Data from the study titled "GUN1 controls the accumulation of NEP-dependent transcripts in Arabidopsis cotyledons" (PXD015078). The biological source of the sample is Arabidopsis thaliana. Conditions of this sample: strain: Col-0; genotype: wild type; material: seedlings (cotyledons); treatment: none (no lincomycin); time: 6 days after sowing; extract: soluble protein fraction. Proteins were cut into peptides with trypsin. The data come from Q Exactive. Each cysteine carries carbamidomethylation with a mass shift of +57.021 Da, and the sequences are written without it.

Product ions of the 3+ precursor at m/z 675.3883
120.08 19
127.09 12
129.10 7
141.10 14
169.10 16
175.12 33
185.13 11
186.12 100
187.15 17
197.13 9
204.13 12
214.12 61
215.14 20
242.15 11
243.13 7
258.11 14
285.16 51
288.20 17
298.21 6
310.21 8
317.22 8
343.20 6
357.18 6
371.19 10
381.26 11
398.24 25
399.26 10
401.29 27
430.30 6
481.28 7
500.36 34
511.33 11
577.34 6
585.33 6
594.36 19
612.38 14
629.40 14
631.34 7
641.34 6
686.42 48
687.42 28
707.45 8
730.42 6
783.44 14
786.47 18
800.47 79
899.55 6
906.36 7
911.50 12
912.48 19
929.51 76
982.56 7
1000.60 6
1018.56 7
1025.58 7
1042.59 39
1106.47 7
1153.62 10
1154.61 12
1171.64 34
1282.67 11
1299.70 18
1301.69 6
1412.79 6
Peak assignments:
175.12 → y1
288.20 → y2
401.29 → y3
500.36 → y4
629.40 → y5
686.42 → y6
800.47 → y7
929.51 → y8
1042.59 → y9
1171.64 → y10
1299.70 → y11
1412.79 → y12
214.12 → b2
285.16 → b3
398.24 → b4
511.33 → b5
612.38 → b6
982.56 → b9
783.44 → y7-17
911.50 → y8-18
912.48 → y8-17
1153.62 → y10-18
1154.61 → y10-17
1282.67 → y11-17
641.34 → y11-18^2+
594.36 → b6-18
707.45 → b7-18
186.12 → a2
185.13 → AL internal
187.15 → LT-28 internal
197.13 → LT-18 internal
215.14 → LT internal
242.15 → LQ internal
243.13 → EL internal
258.11 → QE internal
298.21 → ALL internal
343.20 → TLQ internal
357.18 → LEN internal
371.19 → LQE internal
399.26 → ALLT internal
Likeliest peptide: NVALLTLQELENGEVLLR - very strong, 99%
PTMs: none
Elemental formula: C89H154N24O29
Theoretical neutral mass: 2023.1314 Da
Matched intensity: 80%
Bond coverage: 16 of 17
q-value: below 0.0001